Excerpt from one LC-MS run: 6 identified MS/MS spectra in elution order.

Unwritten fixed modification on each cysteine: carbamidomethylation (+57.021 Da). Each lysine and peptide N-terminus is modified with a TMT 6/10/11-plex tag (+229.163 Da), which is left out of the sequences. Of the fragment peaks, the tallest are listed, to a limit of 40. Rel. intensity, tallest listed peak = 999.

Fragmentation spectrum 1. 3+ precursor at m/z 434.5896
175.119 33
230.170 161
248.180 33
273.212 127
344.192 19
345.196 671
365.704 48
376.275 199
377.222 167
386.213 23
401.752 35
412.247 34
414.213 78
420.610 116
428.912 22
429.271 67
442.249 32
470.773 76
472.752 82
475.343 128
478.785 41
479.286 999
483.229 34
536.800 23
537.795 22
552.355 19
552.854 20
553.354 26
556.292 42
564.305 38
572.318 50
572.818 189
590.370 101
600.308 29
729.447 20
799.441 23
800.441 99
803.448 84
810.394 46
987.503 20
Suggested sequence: DPNRDVK (secure)
PTMs: only the fixed ones | Share of listed intensity explained: 64% | Cleavages seen: 6 of 6
Peak annotations:
- 230.170: cleaved tag
- 345.196: b1
- 376.275: y1
- 414.213: b5++
- 428.912: precursor-NH3+++
- 442.249: b2
- 470.773: y6-NH3++
- 475.343: y2
- 479.286: y6++
- 483.229: internal-PNRD
- 556.292: b3
- 590.370: y3
- 729.447: y4-NH3
- 810.394: b5-NH3

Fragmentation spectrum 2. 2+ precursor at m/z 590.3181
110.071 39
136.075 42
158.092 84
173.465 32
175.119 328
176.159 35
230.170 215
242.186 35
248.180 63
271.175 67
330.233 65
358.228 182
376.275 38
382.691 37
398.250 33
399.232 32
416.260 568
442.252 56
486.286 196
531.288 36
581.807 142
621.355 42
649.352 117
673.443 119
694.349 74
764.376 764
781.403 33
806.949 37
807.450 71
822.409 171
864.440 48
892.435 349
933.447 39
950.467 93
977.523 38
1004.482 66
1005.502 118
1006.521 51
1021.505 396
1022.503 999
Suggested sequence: QQYDQLR (secure)
PTMs: only the fixed ones | Share of listed intensity explained: 60% | Cleavages seen: 6 of 6
Peak annotations:
- 136.075: Imm-Y
- 158.092: y1-NH3
- 175.119: y1
- 230.170: cleaved tag
- 271.175: y2-NH3
- 330.233: a1
- 358.228: b1
- 398.250: y3-H2O
- 399.232: y3-NH3
- 416.260: y3
- 486.286: b2
- 531.288: y4
- 581.807: precursor-NH3++
- 621.355: a3
- 649.352: b3
- 694.349: y5
- 764.376: b4
- 822.409: y6
- 864.440: a5
- 892.435: b5

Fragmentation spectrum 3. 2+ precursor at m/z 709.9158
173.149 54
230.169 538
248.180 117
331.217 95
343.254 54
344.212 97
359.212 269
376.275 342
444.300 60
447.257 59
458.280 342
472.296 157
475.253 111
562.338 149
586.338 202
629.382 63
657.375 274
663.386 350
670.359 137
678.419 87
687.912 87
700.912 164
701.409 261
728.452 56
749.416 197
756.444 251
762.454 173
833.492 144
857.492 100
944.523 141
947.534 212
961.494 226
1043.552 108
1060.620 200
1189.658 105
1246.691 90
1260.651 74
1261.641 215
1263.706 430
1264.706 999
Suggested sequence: ELNAVTGEK (secure)
PTMs: only the fixed ones | Share of listed intensity explained: 54% | Cleavages seen: 7 of 8
Peak annotations:
- 230.169: cleaved tag
- 331.217: a1
- 359.212: b1
- 376.275: y1
- 444.300: a2
- 472.296: b2
- 562.338: y3
- 586.338: b3
- 629.382: a4
- 657.375: b4
- 663.386: y4
- 700.912: precursor-H2O++
- 701.409: precursor-H2O++ M+1
- 728.452: a5
- 756.444: b5
- 762.454: y5
- 833.492: y6
- 857.492: b6
- 947.534: y7
- 1043.552: b8
- 1060.620: y8

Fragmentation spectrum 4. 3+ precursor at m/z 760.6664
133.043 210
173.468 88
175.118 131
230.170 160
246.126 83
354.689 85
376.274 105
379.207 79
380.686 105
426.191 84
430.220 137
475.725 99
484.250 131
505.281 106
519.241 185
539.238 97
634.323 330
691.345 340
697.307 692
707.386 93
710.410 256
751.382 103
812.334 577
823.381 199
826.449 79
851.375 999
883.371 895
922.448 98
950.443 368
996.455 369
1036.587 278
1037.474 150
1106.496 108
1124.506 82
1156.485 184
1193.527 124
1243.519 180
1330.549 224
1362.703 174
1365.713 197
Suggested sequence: SSTEGCVSSCLADGTCGFR (secure)
PTMs: only the fixed ones | Share of listed intensity explained: 73% | Cleavages seen: 14 of 18
Peak annotations:
- 133.043: Imm-C(cam)
- 175.118: y1
- 230.170: cleaved tag
- 379.207: y3
- 505.281: b3
- 539.238: y4
- 634.323: b4
- 691.345: b5
- 697.307: y6
- 812.334: y7
- 823.381: a6
- 851.375: b6
- 883.371: y8
- 922.448: a7
- 950.443: b7
- 996.455: y9
- 1037.474: b8
- 1106.496: b9-H2O
- 1124.506: b9
- 1156.485: y10
- 1243.519: y11
- 1330.549: y12

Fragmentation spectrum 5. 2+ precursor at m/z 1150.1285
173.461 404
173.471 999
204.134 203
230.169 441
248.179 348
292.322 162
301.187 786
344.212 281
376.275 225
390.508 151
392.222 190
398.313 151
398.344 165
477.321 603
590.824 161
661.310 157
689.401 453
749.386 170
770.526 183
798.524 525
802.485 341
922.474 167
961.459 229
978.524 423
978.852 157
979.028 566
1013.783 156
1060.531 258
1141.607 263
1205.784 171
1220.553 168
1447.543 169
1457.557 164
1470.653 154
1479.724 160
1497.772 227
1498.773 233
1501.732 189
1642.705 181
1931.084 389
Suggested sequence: NPKPEWGDDIPDTK (probable)
PTMs: only the fixed ones | Share of listed intensity explained: 44% | Cleavages seen: 6 of 13
Peak annotations:
- 230.169: cleaved tag
- 344.212: b1
- 376.275: y1
- 477.321: y2
- 689.401: y4
- 749.386: b9++
- 770.526: a3
- 798.524: b3
- 802.485: y5
- 978.524: y13++
- 979.028: y13++ M+1
- 1141.607: precursor-NH3++
- 1497.772: b9
- 1498.773: b9 M+1
- 1501.732: y11

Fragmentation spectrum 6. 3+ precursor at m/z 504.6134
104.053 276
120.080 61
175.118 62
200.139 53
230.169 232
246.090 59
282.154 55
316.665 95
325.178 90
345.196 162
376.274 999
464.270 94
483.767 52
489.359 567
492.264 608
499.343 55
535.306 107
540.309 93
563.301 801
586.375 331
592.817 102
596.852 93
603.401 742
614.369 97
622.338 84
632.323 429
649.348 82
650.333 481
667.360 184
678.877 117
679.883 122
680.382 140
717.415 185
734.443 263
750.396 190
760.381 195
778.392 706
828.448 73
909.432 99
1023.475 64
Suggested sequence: DFASQMNLK (secure)
PTMs: only the fixed ones | Share of listed intensity explained: 83% | Cleavages seen: 8 of 8
Peak annotations:
- 104.053: Imm-M
- 120.080: Imm-F
- 230.169: cleaved tag
- 246.090: internal-MN
- 345.196: b1
- 376.274: y1
- 464.270: a2
- 489.359: y2
- 492.264: b2
- 535.306: a3
- 563.301: b3
- 586.375: y3-NH3
- 603.401: y3
- 622.338: a4
- 632.323: b4-H2O
- 650.333: b4
- 717.415: y4-NH3
- 734.443: y4
- 750.396: a5
- 760.381: b5-H2O
- 778.392: b5
- 909.432: b6
- 1023.475: b7

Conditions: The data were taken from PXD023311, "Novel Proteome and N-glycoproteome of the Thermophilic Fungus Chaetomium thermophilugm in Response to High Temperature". Taxon: Thermochaetoides thermophila. Experimental condition: strain: CGMCC 3.17990; material: mycelium; medium: CCM medium; time: 3 days growth; temperature: 30, 50 and 55 °C mixed in one TMT set; fraction: 12. The sample was digested using trypsin. Spectra were acquired by HCD fragmentation; the instrument was Q Exactive Plus.